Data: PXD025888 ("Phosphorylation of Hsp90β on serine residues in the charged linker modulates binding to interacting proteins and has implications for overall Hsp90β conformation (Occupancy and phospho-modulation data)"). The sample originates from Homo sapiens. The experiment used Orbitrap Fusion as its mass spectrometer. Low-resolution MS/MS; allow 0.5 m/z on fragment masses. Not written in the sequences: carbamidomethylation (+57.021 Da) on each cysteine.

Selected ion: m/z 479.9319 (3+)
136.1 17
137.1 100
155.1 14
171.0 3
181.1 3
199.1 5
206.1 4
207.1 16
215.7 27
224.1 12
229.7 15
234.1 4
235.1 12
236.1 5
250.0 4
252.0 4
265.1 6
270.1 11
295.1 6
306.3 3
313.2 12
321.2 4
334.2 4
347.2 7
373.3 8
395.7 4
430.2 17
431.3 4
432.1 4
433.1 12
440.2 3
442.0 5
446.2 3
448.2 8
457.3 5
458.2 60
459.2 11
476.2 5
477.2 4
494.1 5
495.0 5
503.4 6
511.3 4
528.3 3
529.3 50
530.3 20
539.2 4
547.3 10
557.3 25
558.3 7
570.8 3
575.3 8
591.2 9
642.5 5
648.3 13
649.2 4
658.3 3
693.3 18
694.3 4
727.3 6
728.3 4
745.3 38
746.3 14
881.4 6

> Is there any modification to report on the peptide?
Yes. Modification list: a heavy SILAC label on R2, a heavy SILAC label on K6 and a heavy SILAC label on K12.

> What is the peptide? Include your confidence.
  GR(+10.01)PHVK(+8.01)PTNYDK(+8.01) (prob. 99%)

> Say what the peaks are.
mz,ion
155.1,y1
270.1,y2
433.1,y3
547.3,y4
648.3,y5
745.3,y6
881.4,y7
224.1,b2
321.2,b3
458.2,b4
229.7,b4(2+)
557.3,b5
693.3,b6
347.2,b6(2+)
395.7,b7(2+)
446.2,b8(2+)
503.4,b9(2+)
137.1,y1-18
727.3,y6-18
206.1,b2-18
207.1,b2-17
440.2,b4-18
430.2,a4
529.3,a5 or y4-18
136.1,Y immonium
459.2,b4 M+1
558.3,b5 M+1
649.2,y5 M+1
694.3,b6 M+1
746.3,y6 M+1